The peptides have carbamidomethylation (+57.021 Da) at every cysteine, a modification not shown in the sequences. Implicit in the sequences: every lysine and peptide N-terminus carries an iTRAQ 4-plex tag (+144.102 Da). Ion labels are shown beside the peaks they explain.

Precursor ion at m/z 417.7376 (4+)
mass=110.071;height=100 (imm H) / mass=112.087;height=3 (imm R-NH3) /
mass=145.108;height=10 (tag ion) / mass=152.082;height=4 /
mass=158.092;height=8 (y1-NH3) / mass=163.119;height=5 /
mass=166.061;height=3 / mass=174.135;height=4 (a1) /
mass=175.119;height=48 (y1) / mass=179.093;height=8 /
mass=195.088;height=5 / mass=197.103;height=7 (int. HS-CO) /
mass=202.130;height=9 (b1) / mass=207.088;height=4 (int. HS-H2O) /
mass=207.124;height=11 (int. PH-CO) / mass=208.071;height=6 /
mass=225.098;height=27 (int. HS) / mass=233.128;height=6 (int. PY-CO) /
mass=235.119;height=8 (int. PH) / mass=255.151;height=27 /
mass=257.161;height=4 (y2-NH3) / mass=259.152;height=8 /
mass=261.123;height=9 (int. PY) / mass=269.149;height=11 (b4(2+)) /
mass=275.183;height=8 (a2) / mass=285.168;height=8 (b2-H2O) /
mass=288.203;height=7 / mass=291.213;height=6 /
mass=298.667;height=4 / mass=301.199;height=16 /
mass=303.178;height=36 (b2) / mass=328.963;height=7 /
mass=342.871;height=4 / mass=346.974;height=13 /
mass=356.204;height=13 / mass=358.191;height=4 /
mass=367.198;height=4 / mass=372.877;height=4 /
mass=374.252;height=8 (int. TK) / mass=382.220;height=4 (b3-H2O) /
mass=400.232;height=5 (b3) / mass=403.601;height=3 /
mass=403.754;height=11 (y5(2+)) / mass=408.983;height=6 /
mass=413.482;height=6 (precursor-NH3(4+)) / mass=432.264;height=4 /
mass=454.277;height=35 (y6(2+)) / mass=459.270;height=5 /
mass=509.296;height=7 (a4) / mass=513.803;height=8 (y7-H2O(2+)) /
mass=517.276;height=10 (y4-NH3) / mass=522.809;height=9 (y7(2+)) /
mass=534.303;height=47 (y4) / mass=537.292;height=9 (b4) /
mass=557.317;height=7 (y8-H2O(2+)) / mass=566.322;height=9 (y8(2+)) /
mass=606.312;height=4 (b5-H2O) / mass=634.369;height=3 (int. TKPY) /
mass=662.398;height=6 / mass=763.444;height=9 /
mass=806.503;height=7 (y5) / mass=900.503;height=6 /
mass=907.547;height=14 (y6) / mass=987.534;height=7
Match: GTPHSHTKPYVR
Confidence: high
Calculated mass: 1666.9147 Da | Intensity explained: 73% | Protein: Large ribosomal subunit protein eL18 (Rpl18, P35980) | Location: 157-168 | Measured neutral mass: 1666.921 Da

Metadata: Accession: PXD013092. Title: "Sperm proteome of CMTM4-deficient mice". Species of origin: Mus musculus. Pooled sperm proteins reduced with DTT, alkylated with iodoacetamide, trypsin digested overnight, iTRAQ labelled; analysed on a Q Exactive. Recorded for this sample: material: sperm; itraq mix: Cmtm4 knockout and wild type. Digestion enzyme: trypsin. Note that the instrument was Q Exactive.